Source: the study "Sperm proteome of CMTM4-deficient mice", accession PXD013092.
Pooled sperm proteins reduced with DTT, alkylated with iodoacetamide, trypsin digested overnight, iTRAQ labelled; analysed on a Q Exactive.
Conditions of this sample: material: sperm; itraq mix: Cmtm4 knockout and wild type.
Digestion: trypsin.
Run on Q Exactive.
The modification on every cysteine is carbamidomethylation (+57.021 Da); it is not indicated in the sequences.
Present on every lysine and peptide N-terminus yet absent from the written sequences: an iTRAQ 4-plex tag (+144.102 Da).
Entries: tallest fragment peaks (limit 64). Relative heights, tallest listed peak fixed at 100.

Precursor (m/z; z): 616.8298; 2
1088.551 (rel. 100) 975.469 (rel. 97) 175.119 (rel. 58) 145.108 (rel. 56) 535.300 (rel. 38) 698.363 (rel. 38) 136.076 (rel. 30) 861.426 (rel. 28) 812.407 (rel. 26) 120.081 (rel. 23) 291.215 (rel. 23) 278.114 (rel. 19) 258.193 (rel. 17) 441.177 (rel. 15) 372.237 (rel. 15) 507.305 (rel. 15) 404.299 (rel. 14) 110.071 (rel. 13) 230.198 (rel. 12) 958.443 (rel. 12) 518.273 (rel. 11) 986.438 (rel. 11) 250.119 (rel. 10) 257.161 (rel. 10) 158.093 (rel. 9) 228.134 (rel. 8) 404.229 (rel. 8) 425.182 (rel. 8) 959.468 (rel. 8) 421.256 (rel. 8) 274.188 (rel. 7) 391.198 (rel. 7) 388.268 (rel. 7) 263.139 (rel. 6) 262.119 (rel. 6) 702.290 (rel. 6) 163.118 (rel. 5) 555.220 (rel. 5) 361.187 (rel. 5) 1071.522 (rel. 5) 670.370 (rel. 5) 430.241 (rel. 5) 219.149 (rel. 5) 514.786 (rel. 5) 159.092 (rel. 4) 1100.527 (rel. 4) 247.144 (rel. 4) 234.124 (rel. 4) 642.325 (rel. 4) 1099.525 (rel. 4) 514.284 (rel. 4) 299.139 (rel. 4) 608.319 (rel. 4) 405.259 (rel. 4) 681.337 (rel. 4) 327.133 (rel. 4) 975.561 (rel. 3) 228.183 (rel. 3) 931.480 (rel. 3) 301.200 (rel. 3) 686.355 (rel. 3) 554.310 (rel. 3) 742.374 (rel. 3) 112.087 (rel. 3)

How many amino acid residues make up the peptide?
8 residues long.

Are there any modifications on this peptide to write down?
None.

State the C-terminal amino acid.
Arginine, written R.

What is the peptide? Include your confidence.
* INYYNFVR (prob. 0.99)

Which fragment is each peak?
{"975.469": "y7", "175.119": "y1", "145.108": "intact tag", "535.300": "b3", "698.363": "b4", "136.076": "imm(Y)", "861.426": "y6", "812.407": "b5", "120.081": "imm(F)", "278.114": "internal NY", "258.193": "b1", "441.177": "internal NYY", "372.237": "b2", "507.305": "a3", "230.198": "a1", "958.443": "y7-NH3", "518.273": "b3-NH3", "250.119": "internal NY-CO", "257.161": "y2-NH3", "158.093": "y1-NH3", "404.229": "y3-NH3", "425.182": "internal YNF", "959.468": "b6", "421.256": "y3", "274.188": "y2", "262.119": "internal NF", "555.220": "internal NYYN", "361.187": "internal NFV", "670.370": "a4", "219.149": "internal FV-CO", "247.144": "internal FV", "234.124": "internal NF-CO", "299.139": "internal YY-CO", "608.319": "parent-NH3 2+", "681.337": "b4-NH3", "327.133": "internal YY", "931.480": "a6", "112.087": "imm(R-NH3)"}

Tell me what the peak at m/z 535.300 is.
The ion b3 accounts for m/z 535.300: the first 3 residues (INY), charge 1+.

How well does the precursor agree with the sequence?
Calculated m/z 616.8308 implies an error of -1.7 ppm.